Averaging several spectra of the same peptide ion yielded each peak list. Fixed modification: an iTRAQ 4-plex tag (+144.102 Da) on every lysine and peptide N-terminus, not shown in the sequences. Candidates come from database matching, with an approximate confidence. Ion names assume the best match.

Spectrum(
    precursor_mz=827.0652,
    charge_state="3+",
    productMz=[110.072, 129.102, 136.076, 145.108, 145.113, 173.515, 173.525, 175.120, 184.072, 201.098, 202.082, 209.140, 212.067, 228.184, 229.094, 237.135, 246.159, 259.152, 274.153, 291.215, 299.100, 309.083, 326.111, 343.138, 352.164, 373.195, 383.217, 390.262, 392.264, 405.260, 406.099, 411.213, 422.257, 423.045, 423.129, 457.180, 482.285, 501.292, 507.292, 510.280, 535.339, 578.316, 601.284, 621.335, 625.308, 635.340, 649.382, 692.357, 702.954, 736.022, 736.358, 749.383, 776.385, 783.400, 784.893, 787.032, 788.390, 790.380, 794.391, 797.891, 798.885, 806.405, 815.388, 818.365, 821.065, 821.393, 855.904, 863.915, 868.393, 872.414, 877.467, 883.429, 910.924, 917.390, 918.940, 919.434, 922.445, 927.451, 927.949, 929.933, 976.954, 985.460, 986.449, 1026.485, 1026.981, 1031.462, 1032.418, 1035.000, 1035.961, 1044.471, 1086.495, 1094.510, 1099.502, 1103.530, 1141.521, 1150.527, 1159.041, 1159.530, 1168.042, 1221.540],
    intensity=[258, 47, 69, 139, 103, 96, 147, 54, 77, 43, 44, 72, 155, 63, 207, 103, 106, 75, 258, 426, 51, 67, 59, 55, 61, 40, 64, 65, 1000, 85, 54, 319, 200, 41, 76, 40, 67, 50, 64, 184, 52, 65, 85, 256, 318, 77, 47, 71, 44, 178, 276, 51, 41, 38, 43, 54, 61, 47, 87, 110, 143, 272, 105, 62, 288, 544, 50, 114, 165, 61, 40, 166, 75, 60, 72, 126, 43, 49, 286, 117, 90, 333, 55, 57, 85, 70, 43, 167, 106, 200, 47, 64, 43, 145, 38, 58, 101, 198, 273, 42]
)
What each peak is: 291.215 y1, 392.264 y2, 507.292 y3, 621.335 y4, 736.358 y5, 883.429 y6, 578.316 y7²⁺, 635.340 y8²⁺, 692.357 y9²⁺, 749.383 y10²⁺, 806.405 y11²⁺, 863.915 y12²⁺, 927.949 y13²⁺, 985.460 y14²⁺, 1035.000 y15²⁺, 1103.530 y16²⁺, 736.022 y16³⁺, 274.153 b1, 411.213 b2, 510.280 b3, 625.308 b4, 868.393 b6, 798.885 b11²⁺, 872.414 b12²⁺, 929.933 b13²⁺, 1044.471 b15²⁺, 797.891 y11-NH3²⁺, 918.940 y13-H2O²⁺, 919.434 y13-NH3²⁺, 976.954 y14-NH3²⁺, 1026.485 y15-NH3²⁺, 1094.510 y16-H2O²⁺, 790.380 b11-NH3²⁺, 1035.961 b15-NH3²⁺, 246.159 a1, 383.217 a2, 482.285 a3, 821.065 p-H2O³⁺, 821.393 p-NH3³⁺, 201.098 int. NN-CO, 209.140 int. HV-CO, 229.094 int. NN, 237.135 int. HV, 343.138 int. NNN, 352.164 int. HVD, 457.180 int. NNNN, 501.292 int. NNK, 110.072 immonium H, 145.108 intact tag, 1026.981 y15-NH3²⁺ iso1
Candidate peptides:
* EHVDQDNNNNKFDNDTK - firm, 99%
Elemental formula: C94[13C]9H159N30[15N]3O38
Share of listed intensity explained: 70%
Stretches of unproven order: none

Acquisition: Biological source: Plasmodium falciparum. For these spectra the fragmentation method was HCD.